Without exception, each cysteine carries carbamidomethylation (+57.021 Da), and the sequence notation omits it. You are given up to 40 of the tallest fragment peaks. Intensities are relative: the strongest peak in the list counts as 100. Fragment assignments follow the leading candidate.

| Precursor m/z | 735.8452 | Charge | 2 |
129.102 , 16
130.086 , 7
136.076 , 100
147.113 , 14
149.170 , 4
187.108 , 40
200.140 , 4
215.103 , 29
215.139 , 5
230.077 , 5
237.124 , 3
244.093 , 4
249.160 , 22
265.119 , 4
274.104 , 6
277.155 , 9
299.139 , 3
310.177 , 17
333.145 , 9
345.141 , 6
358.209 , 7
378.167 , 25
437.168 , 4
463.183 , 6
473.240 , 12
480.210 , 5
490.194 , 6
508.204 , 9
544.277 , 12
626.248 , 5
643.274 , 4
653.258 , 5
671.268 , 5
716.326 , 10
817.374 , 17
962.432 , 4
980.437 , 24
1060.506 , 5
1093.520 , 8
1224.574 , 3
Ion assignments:
* 147.113 = y1
* 310.177 = y2
* 473.240 = y3
* 544.277 = y4
* 716.326 = y6
* 817.374 = y7
* 980.437 = y8
* 1093.520 = y9
* 215.103 = b2
* 378.167 = b3
* 129.102 = y1-H2O
* 130.086 = y1-NH3
* 962.432 = y8-H2O
* 187.108 = a2
* 237.124 = int(YT-CO)
* 244.093 = int(GDA)
* 249.160 = int(YL-CO)
* 265.119 = int(YT)
* 274.104 = int(TGD)
* 277.155 = int(YL)
* 345.141 = int(TGDA)
* 437.168 = int(YTGD)
* 136.076 = immonium Y
Peptide candidates:
1. DVYLYTGDAYYK: 0.99
Molecular formula: C70H95N13O22 | Monoisotopic mass: 1469.6715 Da | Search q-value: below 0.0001 | Source protein: Tetratricopeptide repeat protein (HMPREF0397_1026, D5RCU1) | Measured neutral mass: 1469.676 Da | Stretches of unproven order: D1-V2, G7-D8

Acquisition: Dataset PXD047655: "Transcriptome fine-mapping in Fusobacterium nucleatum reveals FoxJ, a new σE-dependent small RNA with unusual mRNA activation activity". Origin (species): Fusobacterium nucleatum subsp. nucleatum ATCC 23726. Conditions of this sample: strain: ATCC 23726; material: cells; genome: NZ_CP028109.1. Enzymatic digestion was performed using trypsin. MS/MS on Orbitrap Fusion, fragmentation by HCD.